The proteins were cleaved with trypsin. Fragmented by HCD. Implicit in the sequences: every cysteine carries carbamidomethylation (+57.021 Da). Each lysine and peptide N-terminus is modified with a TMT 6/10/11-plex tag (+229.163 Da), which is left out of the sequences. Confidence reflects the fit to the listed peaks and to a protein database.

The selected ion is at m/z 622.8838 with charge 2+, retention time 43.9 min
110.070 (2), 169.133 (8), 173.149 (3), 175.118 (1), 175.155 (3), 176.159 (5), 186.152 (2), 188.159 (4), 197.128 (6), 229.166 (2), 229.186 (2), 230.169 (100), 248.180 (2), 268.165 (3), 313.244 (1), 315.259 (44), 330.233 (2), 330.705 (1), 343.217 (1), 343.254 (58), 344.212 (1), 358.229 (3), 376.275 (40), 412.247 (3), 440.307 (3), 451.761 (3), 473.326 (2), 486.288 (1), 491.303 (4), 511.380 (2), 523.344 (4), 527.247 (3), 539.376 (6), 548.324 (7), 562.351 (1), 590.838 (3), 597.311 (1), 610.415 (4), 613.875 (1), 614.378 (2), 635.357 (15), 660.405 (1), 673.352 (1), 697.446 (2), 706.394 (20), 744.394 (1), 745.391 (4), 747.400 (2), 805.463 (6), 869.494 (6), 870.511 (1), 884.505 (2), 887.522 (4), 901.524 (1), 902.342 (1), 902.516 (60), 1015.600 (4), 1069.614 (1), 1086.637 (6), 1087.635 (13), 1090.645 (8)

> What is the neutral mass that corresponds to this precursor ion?
The value is 1243.753 Da, the product of (m/z − 1.00728) and 2.

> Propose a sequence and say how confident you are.
- LPVASGDK (prob. 99%)

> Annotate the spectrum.
169.13 [int PV-CO]; 197.13 [int PV]; 230.17 [tag ion]; 268.17 [int PVA]; 315.26 [a1]; 343.25 [b1]; 376.28 [y1]; 440.31 [b2]; 451.76 [y7^2+]; 491.30 [y2]; 511.38 [a3]; 527.25 [int PVASGD]; 539.38 [b3]; 548.32 [y3]; 610.42 [b4]; 613.88 [p-H2O^2+]; 614.38 [p-NH3^2+]; 635.36 [y4]; 697.45 [b5]; 706.39 [y5]; 805.46 [y6]; 869.49 [b7]; 884.51 [y7-H2O]; 902.52 [y7]

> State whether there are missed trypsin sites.
No site was missed.